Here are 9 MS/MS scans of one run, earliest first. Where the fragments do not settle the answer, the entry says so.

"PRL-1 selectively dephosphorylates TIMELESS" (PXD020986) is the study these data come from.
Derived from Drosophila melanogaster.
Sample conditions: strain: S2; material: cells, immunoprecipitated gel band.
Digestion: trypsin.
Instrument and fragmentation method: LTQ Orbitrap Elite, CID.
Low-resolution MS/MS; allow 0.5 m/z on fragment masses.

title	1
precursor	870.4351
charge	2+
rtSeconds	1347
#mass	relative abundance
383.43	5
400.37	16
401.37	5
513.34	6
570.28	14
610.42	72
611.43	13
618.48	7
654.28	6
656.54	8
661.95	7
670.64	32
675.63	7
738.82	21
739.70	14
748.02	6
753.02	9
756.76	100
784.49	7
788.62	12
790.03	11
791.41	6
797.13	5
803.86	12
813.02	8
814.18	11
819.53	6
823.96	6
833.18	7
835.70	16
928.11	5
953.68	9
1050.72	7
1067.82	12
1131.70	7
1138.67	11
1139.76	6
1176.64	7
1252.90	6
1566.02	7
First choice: LN(deam)GDSNANTNKPLPQR, very likely
Peak identities:
400.37,y3+
513.34,y4+
610.42,y5+
738.82,y6+
953.68,y8+
1067.82,y9+
1138.67,y10+
570.28,y10++
1252.90,y11+
670.64,y12++
756.76,y14++
814.18,y15++
1566.02,b15+
835.70,y7-NH3+
1050.72,y9-NH3+
656.54,b7-NH3+
611.43,y5+ iso1
1139.76,y10+ iso1

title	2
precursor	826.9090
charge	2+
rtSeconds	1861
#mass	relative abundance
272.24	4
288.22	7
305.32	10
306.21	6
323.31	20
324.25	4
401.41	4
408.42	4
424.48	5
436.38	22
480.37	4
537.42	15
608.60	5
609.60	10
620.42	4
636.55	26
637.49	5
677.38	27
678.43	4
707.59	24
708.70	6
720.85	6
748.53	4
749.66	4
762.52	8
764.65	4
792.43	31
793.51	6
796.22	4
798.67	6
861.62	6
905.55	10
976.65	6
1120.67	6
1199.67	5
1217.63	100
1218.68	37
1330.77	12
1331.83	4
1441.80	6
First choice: GHQIPSQIN(deam)GGYQPR, near certain
Peak identities:
272.24,y2+
677.38,y6+
792.43,y7+
905.55,y8+
1120.67,y10+
1217.63,y11+
609.60,y11++
1330.77,y12+
798.67,y14++
323.31,b3+
436.38,b4+
748.53,b7+
861.62,b8+
976.65,b9+
1199.67,y11-H2O+
1441.80,y13-NH3+
305.32,b3-H2O+
408.42,a4+
678.43,y6+ iso1
793.51,y7+ iso1
1218.68,y11+ iso1
1331.83,y12+ iso1

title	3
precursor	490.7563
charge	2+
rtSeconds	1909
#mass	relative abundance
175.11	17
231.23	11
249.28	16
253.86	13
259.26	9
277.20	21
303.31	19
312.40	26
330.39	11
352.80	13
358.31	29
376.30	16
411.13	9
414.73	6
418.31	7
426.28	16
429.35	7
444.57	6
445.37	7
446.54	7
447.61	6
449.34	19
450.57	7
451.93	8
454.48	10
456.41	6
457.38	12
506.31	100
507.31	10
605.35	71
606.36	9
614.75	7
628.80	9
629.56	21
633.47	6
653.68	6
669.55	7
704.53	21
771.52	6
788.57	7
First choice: EFVVGHHR, near certain
Peak identities:
175.11,y1+
312.40,y2+
449.34,y3+
506.31,y4+
253.86,y4++
605.35,y5+
303.31,y5++
704.53,y6+
352.80,y6++
426.28,y7++
277.20,b2+
376.30,b3+
669.55,b6+
259.26,b2-H2O+
358.31,b3-H2O+
457.38,b4-H2O+
788.57,b7-H2O+
249.28,a2+
507.31,y4+ iso1
606.36,y5+ iso1

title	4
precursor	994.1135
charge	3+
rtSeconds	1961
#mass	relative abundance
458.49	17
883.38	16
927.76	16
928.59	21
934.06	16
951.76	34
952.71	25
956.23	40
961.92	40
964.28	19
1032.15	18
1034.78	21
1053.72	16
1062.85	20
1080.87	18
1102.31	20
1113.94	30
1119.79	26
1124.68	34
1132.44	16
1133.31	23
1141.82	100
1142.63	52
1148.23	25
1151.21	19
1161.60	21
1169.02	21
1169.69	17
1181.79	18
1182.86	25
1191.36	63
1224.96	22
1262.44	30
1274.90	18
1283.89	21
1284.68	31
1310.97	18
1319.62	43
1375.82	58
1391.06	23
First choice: no confident match

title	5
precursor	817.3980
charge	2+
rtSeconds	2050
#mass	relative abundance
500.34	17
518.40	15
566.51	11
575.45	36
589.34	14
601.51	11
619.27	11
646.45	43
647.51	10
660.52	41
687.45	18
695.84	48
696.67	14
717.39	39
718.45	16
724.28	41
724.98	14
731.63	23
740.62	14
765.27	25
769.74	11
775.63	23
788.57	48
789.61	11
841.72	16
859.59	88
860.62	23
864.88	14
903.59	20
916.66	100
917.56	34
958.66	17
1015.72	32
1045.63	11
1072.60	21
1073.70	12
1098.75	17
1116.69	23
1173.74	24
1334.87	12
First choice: no confident match

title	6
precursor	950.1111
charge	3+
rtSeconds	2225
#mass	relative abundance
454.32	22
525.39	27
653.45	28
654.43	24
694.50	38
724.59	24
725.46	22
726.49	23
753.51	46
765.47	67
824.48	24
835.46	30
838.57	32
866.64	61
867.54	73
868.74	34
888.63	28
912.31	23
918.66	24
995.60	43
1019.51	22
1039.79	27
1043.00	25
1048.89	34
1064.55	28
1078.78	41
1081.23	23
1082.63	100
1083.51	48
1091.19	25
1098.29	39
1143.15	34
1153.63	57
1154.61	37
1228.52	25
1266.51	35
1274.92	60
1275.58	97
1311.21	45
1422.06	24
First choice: (cam)-VEAPAEVAKPESEATEASETAETSTEK, long shot; VEAPAE(cam)VAKPESEATEASETAETSTEK, long shot
The site of the modification is ambiguous.
Peak identities (top candidate):
694.50,y6+
765.47,y7+
866.64,y8+
995.60,y9+
1082.63,y10+
1153.63,y11+
1048.89,y20++
1098.29,y21++
454.32,b4+
525.39,b5+
753.51,b7+
824.48,b8+
1064.55,y10-H2O+
1039.79,y20-H2O++
724.59,b14-H2O++
918.66,b18-H2O++
1083.51,y10+ iso1
1154.61,y11+ iso1

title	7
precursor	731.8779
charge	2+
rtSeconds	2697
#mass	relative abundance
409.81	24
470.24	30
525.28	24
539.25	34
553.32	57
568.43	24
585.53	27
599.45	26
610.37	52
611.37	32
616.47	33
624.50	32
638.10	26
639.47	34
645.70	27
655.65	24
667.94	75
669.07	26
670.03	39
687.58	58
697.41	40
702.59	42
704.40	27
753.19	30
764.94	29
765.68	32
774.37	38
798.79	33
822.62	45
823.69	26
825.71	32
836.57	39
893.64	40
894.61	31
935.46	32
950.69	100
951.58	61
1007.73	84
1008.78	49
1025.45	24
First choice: unassigned

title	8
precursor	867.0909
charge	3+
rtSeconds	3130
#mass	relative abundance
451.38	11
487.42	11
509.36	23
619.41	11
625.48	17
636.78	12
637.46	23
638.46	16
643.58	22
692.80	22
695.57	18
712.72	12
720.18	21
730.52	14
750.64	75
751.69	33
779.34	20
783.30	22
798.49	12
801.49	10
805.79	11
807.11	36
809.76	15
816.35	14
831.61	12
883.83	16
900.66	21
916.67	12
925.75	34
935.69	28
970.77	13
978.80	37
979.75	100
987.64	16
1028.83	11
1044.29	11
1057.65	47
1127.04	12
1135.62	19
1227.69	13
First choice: GVSSGVGVSGISGGNGAN(deam)YDILQAQYK, long shot; GVSSGVGVSGISGGN(deam)GANYDILQAQYK, long shot; GVSSGVGVSGISGGNGANYDILQ(deam)AQYK, long shot
The site of the modification is ambiguous.
Peak identities (top candidate):
509.36,y4+
637.46,y5+
750.64,y6+
978.80,y8+
807.11,y15++
935.69,y18++
1028.83,y20++
487.42,b6+
643.58,b8+
730.52,b9+
900.66,b11+
987.64,b12+
925.75,b21++
625.48,b8-H2O+
916.67,b21-H2O++
751.69,y6+ iso1

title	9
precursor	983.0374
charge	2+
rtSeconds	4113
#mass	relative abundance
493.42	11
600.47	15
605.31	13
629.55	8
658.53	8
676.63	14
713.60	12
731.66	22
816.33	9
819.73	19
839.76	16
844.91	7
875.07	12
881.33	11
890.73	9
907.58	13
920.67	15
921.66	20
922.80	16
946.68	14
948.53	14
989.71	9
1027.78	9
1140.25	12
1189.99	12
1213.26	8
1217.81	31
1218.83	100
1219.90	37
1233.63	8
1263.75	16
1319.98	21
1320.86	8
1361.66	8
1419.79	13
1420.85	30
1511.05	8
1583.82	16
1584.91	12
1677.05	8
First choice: GIVLYTTPSITDVLGYPR, very likely
Peak identities:
605.31,y5+
819.73,y7+
920.67,y8+
1217.81,y11+
1419.79,y13+
600.47,y11-H2O++
839.76,y15-H2O++
629.55,b6-H2O+
1027.78,b10-H2O+